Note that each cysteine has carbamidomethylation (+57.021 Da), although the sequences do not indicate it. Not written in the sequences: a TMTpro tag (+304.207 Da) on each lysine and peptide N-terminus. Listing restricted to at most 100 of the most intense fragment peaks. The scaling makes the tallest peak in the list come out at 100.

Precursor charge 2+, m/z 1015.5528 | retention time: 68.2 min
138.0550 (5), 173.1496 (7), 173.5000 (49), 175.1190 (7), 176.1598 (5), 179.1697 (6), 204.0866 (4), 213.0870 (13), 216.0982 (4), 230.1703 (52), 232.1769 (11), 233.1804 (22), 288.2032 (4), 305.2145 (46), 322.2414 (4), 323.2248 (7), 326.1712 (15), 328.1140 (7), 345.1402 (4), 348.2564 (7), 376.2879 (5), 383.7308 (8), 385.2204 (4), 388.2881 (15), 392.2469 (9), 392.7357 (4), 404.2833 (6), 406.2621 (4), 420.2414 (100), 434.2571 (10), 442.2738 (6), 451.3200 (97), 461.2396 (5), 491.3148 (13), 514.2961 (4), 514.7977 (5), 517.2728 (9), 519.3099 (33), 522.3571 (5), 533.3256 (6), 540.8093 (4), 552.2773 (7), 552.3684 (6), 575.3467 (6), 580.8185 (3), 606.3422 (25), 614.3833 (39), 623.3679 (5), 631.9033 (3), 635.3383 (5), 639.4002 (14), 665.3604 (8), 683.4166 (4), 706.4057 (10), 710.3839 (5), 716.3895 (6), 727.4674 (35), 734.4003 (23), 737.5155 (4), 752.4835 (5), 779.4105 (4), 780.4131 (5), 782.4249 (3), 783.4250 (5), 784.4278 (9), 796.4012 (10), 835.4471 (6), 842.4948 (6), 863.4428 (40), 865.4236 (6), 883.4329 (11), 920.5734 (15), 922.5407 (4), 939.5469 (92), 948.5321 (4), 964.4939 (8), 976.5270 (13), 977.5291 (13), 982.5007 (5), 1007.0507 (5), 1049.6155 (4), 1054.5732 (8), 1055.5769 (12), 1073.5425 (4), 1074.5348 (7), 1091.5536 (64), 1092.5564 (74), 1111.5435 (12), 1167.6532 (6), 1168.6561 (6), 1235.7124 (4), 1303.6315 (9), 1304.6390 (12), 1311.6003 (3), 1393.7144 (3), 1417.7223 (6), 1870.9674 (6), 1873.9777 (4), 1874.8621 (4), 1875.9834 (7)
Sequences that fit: {"DVSQELDPDLYK": "secure, 99%"}
Mods: only the fixed ones | Cleavages seen: 11 of 11 | Protein: Islet cell autoantigen 1 (Ica1, Q63054) | Location: 174-185 | Protein's organism: Rattus norvegicus | Observed mass: 2029.091 Da | Order not shown by the fragments: none
Annotation: int(DP) = 213.0870, int(SQ) = 216.0982, tag ion = 305.2145, int(LDP) = 326.1712, int(DPD) = 328.1140, int(SQE) = 345.1402, a1 = 392.2469, b1 = 420.2414, y1 = 451.3200, a2 = 491.3148, b2 = 519.3099, b3 = 606.3422, y2 = 614.3833, a4 = 706.4057, b4-H2O = 716.3895, y3 = 727.4674, b4 = 734.4003, a5 = 835.4471, y4 = 842.4948, b5 = 863.4428, y5 = 939.5469, a6 = 948.5321, b6 = 976.5270, b6 13C = 977.5291, y6 = 1054.5732, b7-H2O = 1073.5425, b7-NH3 = 1074.5348, b7 = 1091.5536, b7 13C = 1092.5564, y7 = 1167.6532, y7 13C = 1168.6561, b9 = 1303.6315, b9 13C = 1304.6390

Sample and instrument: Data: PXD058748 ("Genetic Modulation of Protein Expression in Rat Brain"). Organism(s): Rattus norvegicus. Conditions of this sample: material: whole brain. Digest: trypsin. MS2 spectra: HCD, acquired on Orbitrap Fusion.